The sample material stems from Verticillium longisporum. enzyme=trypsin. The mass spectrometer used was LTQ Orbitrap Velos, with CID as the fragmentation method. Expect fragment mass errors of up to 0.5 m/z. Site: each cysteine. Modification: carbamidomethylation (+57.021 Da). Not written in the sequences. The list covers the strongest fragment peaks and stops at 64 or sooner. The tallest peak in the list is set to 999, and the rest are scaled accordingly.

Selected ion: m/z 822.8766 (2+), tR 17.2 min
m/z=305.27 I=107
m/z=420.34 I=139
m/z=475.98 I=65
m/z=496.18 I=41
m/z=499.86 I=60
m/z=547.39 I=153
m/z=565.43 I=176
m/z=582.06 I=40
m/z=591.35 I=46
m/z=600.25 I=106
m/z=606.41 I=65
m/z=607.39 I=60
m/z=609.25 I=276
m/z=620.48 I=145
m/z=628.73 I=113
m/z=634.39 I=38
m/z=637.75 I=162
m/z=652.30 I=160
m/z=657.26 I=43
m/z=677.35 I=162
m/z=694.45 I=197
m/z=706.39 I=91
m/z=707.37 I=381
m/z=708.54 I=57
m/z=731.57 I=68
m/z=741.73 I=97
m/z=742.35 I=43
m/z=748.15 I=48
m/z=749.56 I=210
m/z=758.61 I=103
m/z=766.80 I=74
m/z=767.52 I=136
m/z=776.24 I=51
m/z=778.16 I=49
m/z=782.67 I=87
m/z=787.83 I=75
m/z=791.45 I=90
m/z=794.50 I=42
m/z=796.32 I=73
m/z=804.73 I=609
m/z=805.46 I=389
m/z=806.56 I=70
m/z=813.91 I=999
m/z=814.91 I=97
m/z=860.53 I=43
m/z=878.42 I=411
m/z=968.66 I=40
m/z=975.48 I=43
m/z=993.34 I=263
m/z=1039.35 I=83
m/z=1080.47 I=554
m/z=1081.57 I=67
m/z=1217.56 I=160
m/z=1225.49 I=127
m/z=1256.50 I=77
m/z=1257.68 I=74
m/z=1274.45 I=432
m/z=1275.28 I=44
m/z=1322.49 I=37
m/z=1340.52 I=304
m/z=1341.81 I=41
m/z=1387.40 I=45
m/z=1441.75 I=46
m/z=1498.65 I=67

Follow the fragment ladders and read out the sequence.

With a charge of 2+, the precursor at m/z 822.8766 amounts to 1643.739 Da as a neutral molecule.

y series, C-terminal end first, starting from the mass of water plus a proton (19.018):
y(n) 305.27: +286.25 = a gap, left open
y(n) 420.34: +115.07 = D
y(n) 606.41: +186.07 = a gap that could be W, or A + D, or E + G, or S + V
y(n) 677.35: +70.94 = A
y(n) 791.45: +114.10 = N
y(n) 878.42: +86.97 = S
y(n) 993.34: +114.92 = D
y(n) 1080.47: +87.13 = S
y(n) 1217.56: +137.09 = H
y(n) 1274.45: +56.89 = G
Gap between the last y ion and the whole peptide (MH+): 370.30 = a gap, left open

b series, N-terminal end first, starting from the mass of a proton (1.007):
b(n) 565.43: +564.42 = a gap, left open
b(n) 652.30: +86.87 = S
b(n) 767.52: +115.22 = D
b(n) 968.66: +201.14 = a gap that could be N + S
b(n) 1039.35: +70.69 = A
b(n) 1225.49: +186.14 = a gap that could be W, or A + D, or E + G, or S + V
b(n) 1340.52: +115.03 = D
b(n) 1441.75: +101.23 = T
b(n) 1498.65: +56.90 = G
From the last b ion up to MH+ less water: 128.09 = K/Q

Putting the steps together: [370.30 Da]GHSDSNA[186.14 Da]DTG(K/Q). This is not a full sequence.

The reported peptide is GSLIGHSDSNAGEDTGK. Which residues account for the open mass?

GSLI accounts for the 370.30 gap (calc. 370.222).
GE accounts for the 186.14 gap (calc. 186.064).
Total: 1643.739 Da calculated, 1643.739 Da from the precursor.

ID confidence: firm, 99%
Marked peaks:
m/z 305.27: y3
m/z 420.34: y4
m/z 606.41: y6
m/z 677.35: y7
m/z 791.45: y8
m/z 878.42: y9
m/z 993.34: y10
m/z 1080.47: y11
m/z 1217.56: y12
m/z 609.25: y12++
m/z 1274.45: y13
m/z 637.75: y13++
m/z 694.45: y14++
m/z 794.50: y16++
m/z 565.43: b6
m/z 652.30: b7
m/z 767.52: b8
m/z 968.66: b10
m/z 1039.35: b11
m/z 1225.49: b13
m/z 1340.52: b14
m/z 1441.75: b15
m/z 1498.65: b16
m/z 860.53: y9-H2O
m/z 975.48: y10-H2O
m/z 600.25: y12-H2O++
m/z 1256.50: y13-H2O
m/z 547.39: b6-H2O
m/z 634.39: b7-H2O
m/z 1322.49: b14-H2O
m/z 813.91: parent-H2O++
m/z 1081.57: y11 isotope
m/z 1275.28: y13 isotope